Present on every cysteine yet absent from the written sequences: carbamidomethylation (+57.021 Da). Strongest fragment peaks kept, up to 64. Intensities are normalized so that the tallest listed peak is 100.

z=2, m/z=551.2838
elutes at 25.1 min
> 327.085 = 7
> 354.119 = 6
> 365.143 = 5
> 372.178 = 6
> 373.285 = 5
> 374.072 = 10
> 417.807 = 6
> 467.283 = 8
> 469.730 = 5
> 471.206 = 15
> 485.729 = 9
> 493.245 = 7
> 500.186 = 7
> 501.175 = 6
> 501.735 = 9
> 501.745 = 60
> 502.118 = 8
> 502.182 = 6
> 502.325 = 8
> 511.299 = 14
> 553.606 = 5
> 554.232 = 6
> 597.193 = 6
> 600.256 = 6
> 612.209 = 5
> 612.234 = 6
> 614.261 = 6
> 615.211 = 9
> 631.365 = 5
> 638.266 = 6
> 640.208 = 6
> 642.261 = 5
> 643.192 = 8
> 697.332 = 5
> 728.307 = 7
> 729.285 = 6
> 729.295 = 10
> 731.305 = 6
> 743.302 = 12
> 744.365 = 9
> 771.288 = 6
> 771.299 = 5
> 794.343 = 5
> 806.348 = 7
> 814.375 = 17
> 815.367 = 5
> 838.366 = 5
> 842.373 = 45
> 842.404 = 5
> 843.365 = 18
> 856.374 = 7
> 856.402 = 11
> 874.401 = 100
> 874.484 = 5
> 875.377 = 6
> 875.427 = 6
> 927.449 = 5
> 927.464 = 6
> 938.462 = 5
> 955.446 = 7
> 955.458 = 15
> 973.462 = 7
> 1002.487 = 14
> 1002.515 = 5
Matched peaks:
mz,ion
373.285,y3 +LLK
502.325,y4 +E
631.365,y5 +E
874.401,y6 +Y(ph)
1002.487,y7 +K
501.745,y7++
471.206,b3 +VKY(ph)
729.285,b5 +EE
365.143,b5++
842.373,b6 +L
955.458,b7 +L
856.374,y6-H2O
493.245,y7-NH3++
814.375,a6
927.464,a7
372.178,EEL internal
501.175,KY(ph)E internal
615.211,Y(ph)EEL internal
Leading candidate: VKY(ph)EELLK (confidence 0.99)
Elemental formula: C48H81N10O17P
Calculated mass: 1100.5519 Da
Matched intensity: 51%
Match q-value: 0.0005
Precursor neutral mass: 1100.553 Da

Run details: This sample is of Homo sapiens origin. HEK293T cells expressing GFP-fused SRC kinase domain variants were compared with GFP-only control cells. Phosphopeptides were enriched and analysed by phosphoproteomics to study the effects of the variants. Recorded for this sample: strain: HEK293T; material: cell lysate; extract: TiO2 phosphopeptide enrichment. Cleaved with trypsin.